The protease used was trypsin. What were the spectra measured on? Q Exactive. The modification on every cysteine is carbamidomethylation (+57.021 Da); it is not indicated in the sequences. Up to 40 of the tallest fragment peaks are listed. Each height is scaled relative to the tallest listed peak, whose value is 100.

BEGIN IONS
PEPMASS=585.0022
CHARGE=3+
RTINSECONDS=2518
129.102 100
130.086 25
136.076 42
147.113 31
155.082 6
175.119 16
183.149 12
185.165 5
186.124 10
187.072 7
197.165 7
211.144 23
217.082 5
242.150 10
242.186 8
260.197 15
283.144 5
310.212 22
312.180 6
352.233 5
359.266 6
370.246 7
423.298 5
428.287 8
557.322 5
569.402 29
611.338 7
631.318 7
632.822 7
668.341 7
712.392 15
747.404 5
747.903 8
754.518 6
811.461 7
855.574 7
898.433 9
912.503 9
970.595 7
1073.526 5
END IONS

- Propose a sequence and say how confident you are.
  KLQYSYDTGKPLVIK
Confidence in the match: very high, 99%

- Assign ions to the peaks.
  129.102 → y1-H2O
130.086 → y1-NH3
136.076 → immonium Y
147.113 → y1
183.149 → internal PL-CO
186.124 → internal GK
211.144 → internal PL
217.082 → internal DT
242.150 → internal LQ
242.186 → b2
260.197 → y2
310.212 → internal PLV
352.233 → b3-H2O
359.266 → y3
370.246 → b3
423.298 → internal PLVI
428.287 → y8 2+
569.402 → y5
747.404 → b13 2+
747.903 → y13-NH3 2+
754.518 → y7
855.574 → y8
898.433 → b7
970.595 → y9

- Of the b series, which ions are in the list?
  b2, b3, b7 and b13.

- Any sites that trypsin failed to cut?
  The peptide has 1, after K1.